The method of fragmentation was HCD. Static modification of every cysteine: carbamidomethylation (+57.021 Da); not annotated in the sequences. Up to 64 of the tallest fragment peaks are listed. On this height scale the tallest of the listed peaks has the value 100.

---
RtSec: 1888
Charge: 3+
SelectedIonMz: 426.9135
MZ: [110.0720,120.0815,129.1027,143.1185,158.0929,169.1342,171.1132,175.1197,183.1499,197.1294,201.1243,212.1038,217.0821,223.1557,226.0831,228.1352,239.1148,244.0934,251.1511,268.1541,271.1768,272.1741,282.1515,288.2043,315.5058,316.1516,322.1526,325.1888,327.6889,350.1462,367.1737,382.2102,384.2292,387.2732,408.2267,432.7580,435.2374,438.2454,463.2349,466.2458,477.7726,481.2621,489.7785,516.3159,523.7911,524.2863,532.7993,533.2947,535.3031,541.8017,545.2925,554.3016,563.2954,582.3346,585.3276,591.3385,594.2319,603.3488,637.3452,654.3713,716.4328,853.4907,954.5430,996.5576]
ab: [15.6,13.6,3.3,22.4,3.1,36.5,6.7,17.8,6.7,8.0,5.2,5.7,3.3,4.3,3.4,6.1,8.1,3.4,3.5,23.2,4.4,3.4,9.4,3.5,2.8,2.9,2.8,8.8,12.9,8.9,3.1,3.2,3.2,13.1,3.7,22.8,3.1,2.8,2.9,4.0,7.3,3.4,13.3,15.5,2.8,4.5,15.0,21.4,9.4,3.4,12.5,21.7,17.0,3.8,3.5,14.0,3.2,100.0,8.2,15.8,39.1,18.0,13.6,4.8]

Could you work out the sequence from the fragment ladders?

Precursor m/z 426.9135 at 3+ works out to 1277.719 Da neutral mass.

y series, reading in from the C-terminus, initial value water plus a proton (19.018):
y1 175.1197: +156.1019 = R
y2 288.2043: +113.0846 = L/I
y3 387.2732: +99.0689 = V
y4 516.3159: +129.0427 = E
y5 603.3488: +87.0329 = S
y6 716.4328: +113.0840 = L/I
y7 853.4907: +137.0579 = H
y8 954.5430: +101.0523 = T
What is left from the last y ion to MH+: 324.18 = an unresolved gap

b series | from N-terminus | start H+ (1.007):
b2 197.1294: +196.1221 = a gap (could be P + V, in either order)
b3 325.1888: +128.0594 = Q
b5 563.2954: +238.1066 = a gap (could be H + T, in either order)

These singly charged ions give only part of the sequence: [gap 196.1221]QTHLSEVLR. Read L as L or I.

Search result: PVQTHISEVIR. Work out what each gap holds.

PV accounts for the 196.1221 gap (calc. 196.121).
Whole peptide: calculated 1277.709 Da, measured 1277.719.

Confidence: confident
Identified fragments:
m/z 603.3488: y5+
m/z 716.4328: y6+
m/z 169.1342: a2+
m/z 533.2947: y9-NH3++
m/z 853.4907: y7+
m/z 175.1197: y1+
m/z 563.2954: b5+
m/z 110.0720: H immonium
m/z 516.3159: y4+
m/z 532.7993: y9-H2O++
m/z 591.3385: y10++
m/z 954.5430: y8+
m/z 387.2732: y3+
m/z 535.3031: a5+
m/z 282.1515: b5++
m/z 325.1888: b3+
m/z 239.1148: TH internal
m/z 197.1294: b2+
m/z 477.7726: y8++
m/z 228.1352: VQ internal
m/z 201.1243: IS internal
m/z 271.1768: y2-NH3+
m/z 223.1557: HI-CO internal
m/z 466.2458: VQTH internal
m/z 582.3346: y10-H2O++
m/z 408.2267: b4-H2O+
m/z 251.1511: HI internal
m/z 288.2043: y2+
m/z 541.8017: y9++
m/z 217.0821: SE internal
m/z 382.2102: b7++
m/z 367.1737: QTH internal
m/z 158.0929: y1-NH3+
m/z 316.1516: SEV internal